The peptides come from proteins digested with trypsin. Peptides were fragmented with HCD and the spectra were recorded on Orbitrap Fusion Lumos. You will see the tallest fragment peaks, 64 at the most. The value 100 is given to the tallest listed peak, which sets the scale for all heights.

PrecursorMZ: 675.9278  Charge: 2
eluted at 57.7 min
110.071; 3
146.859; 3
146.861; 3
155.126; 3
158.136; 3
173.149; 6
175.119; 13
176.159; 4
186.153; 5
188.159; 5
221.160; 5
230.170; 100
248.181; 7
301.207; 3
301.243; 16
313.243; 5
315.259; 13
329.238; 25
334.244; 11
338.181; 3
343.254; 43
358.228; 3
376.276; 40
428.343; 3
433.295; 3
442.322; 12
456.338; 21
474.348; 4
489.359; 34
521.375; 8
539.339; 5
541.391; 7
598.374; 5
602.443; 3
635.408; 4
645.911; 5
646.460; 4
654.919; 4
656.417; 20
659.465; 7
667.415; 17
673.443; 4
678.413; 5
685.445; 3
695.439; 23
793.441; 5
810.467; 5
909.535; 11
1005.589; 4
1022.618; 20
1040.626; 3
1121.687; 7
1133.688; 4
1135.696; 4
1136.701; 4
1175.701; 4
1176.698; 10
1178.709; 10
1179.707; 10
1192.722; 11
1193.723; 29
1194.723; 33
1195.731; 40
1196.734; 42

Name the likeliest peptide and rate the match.
  (+229.16)-VIVDK(+229.16)YR | 99%

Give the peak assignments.
175.119 y1; 230.170 tag ion; 301.243 a1; 329.238 b1; 338.181 y2; 442.322 b2; 541.391 b3; 656.417 b4; 667.415 prec-NH3++; 678.413 y3-NH3; 685.445 int IVDK(+229.16); 695.439 y3; 793.441 y4-NH3; 810.467 y4; 909.535 y5; 1005.589 y6-NH3; 1022.618 y6